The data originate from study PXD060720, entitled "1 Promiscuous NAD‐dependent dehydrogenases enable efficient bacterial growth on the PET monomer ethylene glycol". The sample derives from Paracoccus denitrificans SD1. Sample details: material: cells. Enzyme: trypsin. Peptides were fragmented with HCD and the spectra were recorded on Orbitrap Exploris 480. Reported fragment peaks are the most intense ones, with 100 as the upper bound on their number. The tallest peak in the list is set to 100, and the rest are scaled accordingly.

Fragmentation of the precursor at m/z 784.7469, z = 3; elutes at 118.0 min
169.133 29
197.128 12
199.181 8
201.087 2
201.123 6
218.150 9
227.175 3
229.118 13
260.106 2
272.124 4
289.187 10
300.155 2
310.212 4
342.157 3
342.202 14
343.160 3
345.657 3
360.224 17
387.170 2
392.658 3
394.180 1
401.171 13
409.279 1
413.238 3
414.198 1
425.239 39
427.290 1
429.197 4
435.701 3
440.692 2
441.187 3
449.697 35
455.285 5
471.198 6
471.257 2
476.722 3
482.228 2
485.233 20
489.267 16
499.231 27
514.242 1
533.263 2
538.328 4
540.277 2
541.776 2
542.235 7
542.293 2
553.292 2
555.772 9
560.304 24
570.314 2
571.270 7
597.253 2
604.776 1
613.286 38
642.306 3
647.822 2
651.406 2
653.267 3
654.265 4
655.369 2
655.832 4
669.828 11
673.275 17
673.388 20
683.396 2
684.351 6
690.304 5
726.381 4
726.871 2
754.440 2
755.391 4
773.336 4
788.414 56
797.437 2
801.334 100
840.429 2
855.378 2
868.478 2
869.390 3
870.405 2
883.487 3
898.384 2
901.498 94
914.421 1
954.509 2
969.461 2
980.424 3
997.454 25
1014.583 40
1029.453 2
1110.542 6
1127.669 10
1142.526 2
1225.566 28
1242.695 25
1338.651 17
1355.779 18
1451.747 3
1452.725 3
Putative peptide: FGHEAMQPVIDLIIDLAEAAAK [99%]
Mods: none
Theoretical neutral mass: 2351.2195 Da
Precursor error: -0.3 ppm
Intensity explained: 87%
Species: Paracoccus denitrificans
Order taken from the database: F1-H3, A21-K22
What each peak is: [(169.133, "int PV-CO"), (197.128, "int PV"), (199.181, "int LI-CO"), (201.087, "int EA"), (201.123, "y(2)-NH3"), (218.150, "y(2)"), (227.175, "int LI"), (229.118, "int ID"), (260.106, "int MQ"), (272.124, "int AEA"), (289.187, "y(3)"), (300.155, "int DLA"), (310.212, "int PVI"), (342.157, "b(3)"), (342.202, "int IDL"), (343.160, "int AEAA"), (360.224, "y(4)"), (392.658, "b(7)-NH3++"), (401.171, "b(7)++"), (413.238, "int IDLA"), (425.239, "int PVID"), (429.197, "int DLAE"), (440.692, "b(8)-H2O++"), (441.187, "b(8)-NH3++"), (449.697, "b(8)++"), (455.285, "int IDLI"), (471.198, "b(4)"), (471.257, "y(5)-H2O"), (489.267, "y(5)"), (499.231, "b(9)++"), (514.242, "a(5)"), (542.235, "b(5)"), (542.293, "y(6)-H2O"), (555.772, "b(10)++"), (560.304, "y(6)"), (604.776, "b(11)-NH3++"), (613.286, "b(11)++"), (651.406, "int PVIDLI"), (669.828, "b(12)++"), (673.275, "b(6)"), (673.388, "y(7)"), (773.336, "a(7)"), (788.414, "y(8)"), (801.334, "b(7)"), (840.429, "b(15)++"), (883.487, "y(9)-H2O"), (898.384, "b(8)"), (901.498, "y(9)"), (969.461, "a(9)"), (980.424, "b(9)-NH3"), (997.454, "b(9)"), (1014.583, "y(10)"), (1110.542, "b(10)"), (1127.669, "y(11)"), (1225.566, "b(11)"), (1242.695, "y(12)"), (1338.651, "b(12)"), (1355.779, "y(13)"), (1451.747, "b(13)")]